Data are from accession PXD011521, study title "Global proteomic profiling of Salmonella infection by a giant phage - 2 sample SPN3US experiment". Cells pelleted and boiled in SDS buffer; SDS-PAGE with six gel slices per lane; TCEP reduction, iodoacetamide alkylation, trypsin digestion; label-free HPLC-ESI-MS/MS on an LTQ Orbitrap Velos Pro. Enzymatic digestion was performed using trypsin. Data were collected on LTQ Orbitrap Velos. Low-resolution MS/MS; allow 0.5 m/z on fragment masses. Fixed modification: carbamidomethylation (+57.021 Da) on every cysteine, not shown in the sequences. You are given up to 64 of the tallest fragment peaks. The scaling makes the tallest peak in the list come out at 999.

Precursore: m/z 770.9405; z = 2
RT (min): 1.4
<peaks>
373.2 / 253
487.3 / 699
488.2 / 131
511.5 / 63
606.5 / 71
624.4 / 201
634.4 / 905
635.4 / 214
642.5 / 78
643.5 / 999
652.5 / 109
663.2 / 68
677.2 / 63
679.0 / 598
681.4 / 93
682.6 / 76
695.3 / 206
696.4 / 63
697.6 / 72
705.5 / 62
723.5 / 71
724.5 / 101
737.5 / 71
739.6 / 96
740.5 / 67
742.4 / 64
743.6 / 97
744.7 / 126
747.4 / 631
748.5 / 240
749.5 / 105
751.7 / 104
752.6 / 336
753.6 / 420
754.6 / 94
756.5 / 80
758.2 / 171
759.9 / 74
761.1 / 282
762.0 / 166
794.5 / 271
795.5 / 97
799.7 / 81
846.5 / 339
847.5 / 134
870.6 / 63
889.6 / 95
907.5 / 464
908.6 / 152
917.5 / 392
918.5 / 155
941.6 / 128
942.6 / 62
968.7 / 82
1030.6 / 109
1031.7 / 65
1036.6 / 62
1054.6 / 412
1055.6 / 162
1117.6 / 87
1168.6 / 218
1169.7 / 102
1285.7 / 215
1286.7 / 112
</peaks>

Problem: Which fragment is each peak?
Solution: 373.2: y3 | 487.3: y4 | 634.4: y5 | 747.4: y6 | 846.5: y7 | 917.5: y8 | 1030.6: y9 | 1117.6: y10 | 1285.7: y12 | 643.5: y12++ | 679.0: y13++ | 511.5: b6 | 624.4: b7 | 695.3: b8 | 794.5: b9 | 907.5: b10 | 1054.6: b11 | 1168.6: b12 | 705.5: y14-H2O++ | 889.6: b10-H2O | 1036.6: b11-H2O | 488.2: y4 iso1 | 635.4: y5 iso1 | 696.4: b8 iso1 | 748.5: y6 iso1 | 795.5: b9 iso1 | 847.5: y7 iso1 | 908.6: b10 iso1 | 918.5: y8 iso1 | 1031.7: y9 iso1 | 1055.6: b11 iso1 | 1169.7: b12 iso1 | 1286.7: y12 iso1

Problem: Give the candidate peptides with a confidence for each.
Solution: IAAPASLAVLFNPTR
Probability correct: 99%

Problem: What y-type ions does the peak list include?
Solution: y3, y4, y5, y6, y7, y8, y9, y10, y12 and y13.

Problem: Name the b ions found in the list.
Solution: b6, b7, b8, b9, b10, b11 and b12.

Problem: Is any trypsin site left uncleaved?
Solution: It has none.